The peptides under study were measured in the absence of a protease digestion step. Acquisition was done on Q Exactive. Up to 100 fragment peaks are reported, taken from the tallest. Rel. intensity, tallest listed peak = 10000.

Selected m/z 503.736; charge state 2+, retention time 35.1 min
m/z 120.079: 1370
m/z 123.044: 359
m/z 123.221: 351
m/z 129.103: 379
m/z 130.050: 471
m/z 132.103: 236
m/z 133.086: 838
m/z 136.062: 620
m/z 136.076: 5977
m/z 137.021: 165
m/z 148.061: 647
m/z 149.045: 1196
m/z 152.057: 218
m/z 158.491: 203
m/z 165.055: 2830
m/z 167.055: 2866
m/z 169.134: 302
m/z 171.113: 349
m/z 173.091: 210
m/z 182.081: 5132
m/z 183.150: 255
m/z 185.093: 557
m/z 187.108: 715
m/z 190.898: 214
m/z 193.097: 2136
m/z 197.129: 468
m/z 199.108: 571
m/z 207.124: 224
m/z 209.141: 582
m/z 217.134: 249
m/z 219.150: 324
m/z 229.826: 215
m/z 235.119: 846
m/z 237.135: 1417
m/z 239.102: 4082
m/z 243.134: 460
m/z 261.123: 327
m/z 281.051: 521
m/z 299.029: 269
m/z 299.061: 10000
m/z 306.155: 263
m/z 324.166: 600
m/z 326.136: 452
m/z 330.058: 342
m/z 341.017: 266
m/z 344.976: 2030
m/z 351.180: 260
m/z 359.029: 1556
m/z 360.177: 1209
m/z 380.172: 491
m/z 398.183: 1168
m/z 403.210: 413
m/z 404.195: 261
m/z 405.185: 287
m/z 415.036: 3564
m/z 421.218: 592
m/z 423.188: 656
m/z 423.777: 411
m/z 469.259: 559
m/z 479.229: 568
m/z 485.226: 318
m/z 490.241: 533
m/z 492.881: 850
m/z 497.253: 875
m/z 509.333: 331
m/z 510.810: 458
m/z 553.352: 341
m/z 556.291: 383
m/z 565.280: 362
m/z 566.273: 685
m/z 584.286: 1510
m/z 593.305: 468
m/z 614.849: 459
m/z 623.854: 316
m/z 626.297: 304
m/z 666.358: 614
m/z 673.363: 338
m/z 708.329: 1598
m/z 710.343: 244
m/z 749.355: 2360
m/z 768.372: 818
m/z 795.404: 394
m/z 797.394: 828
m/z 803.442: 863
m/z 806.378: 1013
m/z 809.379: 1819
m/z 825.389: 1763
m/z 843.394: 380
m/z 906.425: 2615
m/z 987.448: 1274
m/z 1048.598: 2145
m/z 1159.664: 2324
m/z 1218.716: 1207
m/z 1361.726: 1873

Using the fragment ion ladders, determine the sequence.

Precursor m/z = 503.736, charge = 2+, neutral mass = 1005.457 Da.

The y series is read from the C-terminus and starts from water plus a proton (19.018):
y1 182.081: +163.063 = Y
y2 239.102: +57.021 = G
y3 326.136: +87.034 = S
y4 423.188: +97.052 = P
y ion 843.394: +420.206 = a gap that this step does not resolve
Final y -> MH+: 163.07 = Y

Reading from the N-terminal end, the b series starts at a proton (1.007):
b2 261.123: +260.116 = a gap that could be L/I + M(+15.99), or P + Y
b3 398.183: +137.060 = H
b4 497.253: +99.070 = V
b5 584.286: +87.033 = S
b7 768.372: +184.086 = a gap that could be P + S
b8 825.389: +57.017 = G
The last b ion falls 163.07 short of MH+ minus water, which corresponds to Y

From b 261.123, y 843.394 and the neutral mass: 97.05 = P

Spectrum assigned to YPHVSPSGY (calc. 1005.456 Da).

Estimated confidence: near certain, 99%
Peak labels:
* 182.081 = y1
* 239.102 = y2
* 326.136 = y3
* 423.188 = y4
* 843.394 = y8
* 261.123 = b2
* 398.183 = b3
* 497.253 = b4
* 584.286 = b5
* 768.372 = b7
* 825.389 = b8
* 405.185 = y4-H2O
* 380.172 = b3-H2O
* 566.273 = b5-H2O
* 404.195 = b8-H2O++
* 469.259 = a4
* 556.291 = a5
* 797.394 = a8
* 306.155 = int(HVS-H2O)
* 324.166 = int(HVS)
* 421.218 = int(PHVS)
* 136.076 = imm. Y